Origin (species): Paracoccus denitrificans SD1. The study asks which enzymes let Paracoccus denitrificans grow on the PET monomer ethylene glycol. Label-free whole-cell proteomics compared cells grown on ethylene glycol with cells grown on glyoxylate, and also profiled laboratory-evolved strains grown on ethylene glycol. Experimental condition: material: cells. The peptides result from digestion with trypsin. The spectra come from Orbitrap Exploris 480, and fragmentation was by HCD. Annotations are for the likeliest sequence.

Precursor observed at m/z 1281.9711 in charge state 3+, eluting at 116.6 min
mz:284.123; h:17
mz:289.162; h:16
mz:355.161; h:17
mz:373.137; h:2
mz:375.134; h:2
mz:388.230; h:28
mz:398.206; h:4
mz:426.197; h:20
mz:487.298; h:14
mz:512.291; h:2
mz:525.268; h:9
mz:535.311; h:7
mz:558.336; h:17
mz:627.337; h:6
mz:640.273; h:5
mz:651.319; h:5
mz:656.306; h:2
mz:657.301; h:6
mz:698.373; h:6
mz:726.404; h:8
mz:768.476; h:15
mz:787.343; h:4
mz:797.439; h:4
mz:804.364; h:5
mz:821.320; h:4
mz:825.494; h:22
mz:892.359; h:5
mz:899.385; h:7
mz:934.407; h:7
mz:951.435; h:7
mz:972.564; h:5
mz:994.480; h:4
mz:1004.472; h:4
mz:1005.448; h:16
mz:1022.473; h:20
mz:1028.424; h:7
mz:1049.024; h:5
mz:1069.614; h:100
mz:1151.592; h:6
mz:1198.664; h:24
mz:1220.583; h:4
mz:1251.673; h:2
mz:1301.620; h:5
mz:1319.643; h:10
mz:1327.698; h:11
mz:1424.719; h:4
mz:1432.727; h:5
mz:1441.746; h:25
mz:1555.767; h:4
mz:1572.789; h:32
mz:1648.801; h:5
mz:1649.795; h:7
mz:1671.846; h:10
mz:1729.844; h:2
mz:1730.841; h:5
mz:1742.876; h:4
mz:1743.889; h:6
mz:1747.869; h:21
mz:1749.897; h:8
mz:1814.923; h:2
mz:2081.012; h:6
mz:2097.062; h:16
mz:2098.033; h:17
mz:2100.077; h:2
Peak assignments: 1069.61 (y10); 1572.79 (y14); 388.23 (y3); 1441.75 (y13); 1198.66 (y11); 825.49 (y8); 1747.87 (b16); 1022.47 (b9); 426.20 (int(PADAA)); 558.34 (y5); 284.12 (int(PAD)); 355.16 (int(PADA)); 289.16 (y2); 1005.45 (b9-NH3); 2097.06 (y20); 768.48 (y7); 487.30 (y4); 1327.70 (y12); 1319.64 (b12); 1671.85 (y15); 525.27 (int(PADAAV)); 1649.80 (b15 isotope); 951.44 (b8); 934.41 (b8-NH3); 535.31 (y10++); 657.30 (b6); 627.34 (int(PTVLTD)); 1743.89 (y16 isotope); 1432.73 (b13); 1301.62 (b12-H2O); 640.27 (b6-NH3); 804.36 (b7); 1730.84 (b16-NH3); 1049.02 (y20++); 1648.80 (b15); 972.56 (y9); 1742.88 (y16); 1220.58 (b11); 787.34 (b7-NH3); 1555.77 (y14-NH3); 1424.72 (y13-NH3); 994.48 (a9); 375.13 (int(MNE)); 1729.84 (b16-H2O); 373.14 (int(NEE))
Interpretation: IGNEGWFFAPTVLTDVPADAAVMNEEPFGPIAVVNR, 0.99
Modified residues: none | Monoisotopic mass: 3842.8978 Da | Mass error: -1.6 ppm | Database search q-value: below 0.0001 | Organism: Paracoccus denitrificans | Neutral mass: 3842.891 Da | Order not fixed by the main ion series: I1-W6, P10-T11, T14-D15, P17-A20, P30-I31, N35-R36